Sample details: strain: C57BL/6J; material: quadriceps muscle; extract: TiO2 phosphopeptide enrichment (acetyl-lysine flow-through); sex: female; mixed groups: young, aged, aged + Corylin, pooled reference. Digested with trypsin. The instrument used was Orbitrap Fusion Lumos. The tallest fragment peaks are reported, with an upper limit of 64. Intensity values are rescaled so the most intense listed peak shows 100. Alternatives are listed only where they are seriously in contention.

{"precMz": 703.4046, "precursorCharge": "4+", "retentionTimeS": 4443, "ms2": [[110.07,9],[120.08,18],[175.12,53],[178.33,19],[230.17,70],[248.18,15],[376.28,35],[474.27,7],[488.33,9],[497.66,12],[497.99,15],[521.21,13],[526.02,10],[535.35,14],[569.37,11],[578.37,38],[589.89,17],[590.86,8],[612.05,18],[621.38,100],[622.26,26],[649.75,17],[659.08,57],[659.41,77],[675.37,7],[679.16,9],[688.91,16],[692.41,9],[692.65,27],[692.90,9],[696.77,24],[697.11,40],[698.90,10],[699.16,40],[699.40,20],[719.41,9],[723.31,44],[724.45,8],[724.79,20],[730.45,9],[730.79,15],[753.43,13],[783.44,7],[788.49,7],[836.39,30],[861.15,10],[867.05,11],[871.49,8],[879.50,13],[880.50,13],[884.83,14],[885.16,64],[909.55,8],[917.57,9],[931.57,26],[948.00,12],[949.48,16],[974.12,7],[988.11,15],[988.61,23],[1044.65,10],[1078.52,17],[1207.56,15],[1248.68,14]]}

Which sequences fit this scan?
(+229.16)-GTIK(+229.16)K(+229.16)QFLEELLTTQCDR, 99%

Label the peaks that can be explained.
y1 +R = 175.12 | y4 +QCD = 521.21 | y5 +T = 622.26 | y6 +T = 723.31 | y7 +L = 836.39 | y8 +L = 949.48 | y9 +E = 1078.52 | y10 +E = 1207.56 | b7^3 = 497.66 | b8^3 +L = 535.35 | b9^2 +E = 867.05 | b9^3 = 578.37 | b10^2 +E = 931.57 | b10^3 = 621.38 | b11^2 +L = 988.11 | b11^3 = 659.08 | b12^2 +L = 1044.65 | b12^3 = 696.77 | b13^3 +T = 730.45 | b17^3 = 879.50 | p-H2O^4 = 698.90 | p-NH3^4 = 699.16 | imm(F) = 120.08 | intact tag = 230.17 | b7^3 isotope = 497.99 | b11^3 isotope = 659.41 | b12^3 isotope = 697.11 | p-NH3^4 isotope = 699.40 | b13^3 isotope = 730.79 | b11^2 isotope = 988.61

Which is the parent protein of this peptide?
Myosin regulatory light chain 11 (Myl11, P97457), residues 113 to 130 (not unique: other genes encoding it, 1).